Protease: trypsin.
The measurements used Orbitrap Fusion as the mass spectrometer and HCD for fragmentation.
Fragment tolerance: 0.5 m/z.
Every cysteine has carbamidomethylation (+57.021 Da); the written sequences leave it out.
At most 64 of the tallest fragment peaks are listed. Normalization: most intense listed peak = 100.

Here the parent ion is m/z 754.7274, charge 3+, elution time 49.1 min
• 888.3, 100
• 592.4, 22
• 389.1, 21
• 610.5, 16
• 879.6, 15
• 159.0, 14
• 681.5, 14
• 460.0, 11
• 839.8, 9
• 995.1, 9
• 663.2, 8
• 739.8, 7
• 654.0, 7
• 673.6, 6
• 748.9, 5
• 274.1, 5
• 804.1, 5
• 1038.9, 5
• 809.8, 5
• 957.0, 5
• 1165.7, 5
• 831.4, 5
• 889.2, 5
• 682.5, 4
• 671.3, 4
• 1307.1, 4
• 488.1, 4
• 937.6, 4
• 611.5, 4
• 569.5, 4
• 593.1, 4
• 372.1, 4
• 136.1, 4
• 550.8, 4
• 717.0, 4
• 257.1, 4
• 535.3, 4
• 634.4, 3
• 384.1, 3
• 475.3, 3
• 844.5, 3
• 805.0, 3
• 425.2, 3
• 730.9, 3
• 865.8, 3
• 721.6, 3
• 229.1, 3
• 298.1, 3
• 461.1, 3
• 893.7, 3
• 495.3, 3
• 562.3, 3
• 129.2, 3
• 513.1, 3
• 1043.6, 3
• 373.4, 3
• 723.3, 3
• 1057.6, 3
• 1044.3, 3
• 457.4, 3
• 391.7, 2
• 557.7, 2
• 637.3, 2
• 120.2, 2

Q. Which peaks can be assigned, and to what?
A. imm W 159.0 | b(3) 389.1 | b(4) 488.1 | y(5)-H2O 495.3 | y(6)-H2O or y(18)(3+) 592.4 | y(6) 610.5 | y(6) isotope 611.5 | y(13)(2+) 654.0 | y(7) 681.5 | y(16)(2+) 804.1 | y(17)(2+) 839.8 | y(18)(2+) 888.3 | y(19)(2+) 937.6 | b(20)(2+) or y(20)(2+) 995.1 | y(21)(2+) 1038.9

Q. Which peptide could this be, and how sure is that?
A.
1) WSDVPAENGNAQALKAPAPAVR - 99%

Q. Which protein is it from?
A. DUF1775 domain-containing protein (KEC54_08050, A0AAX3WMQ2), residues 162 to 183.

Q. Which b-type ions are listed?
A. b3 and b4.

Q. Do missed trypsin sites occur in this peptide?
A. The enzyme failed to cut after K15, giving a count of 1.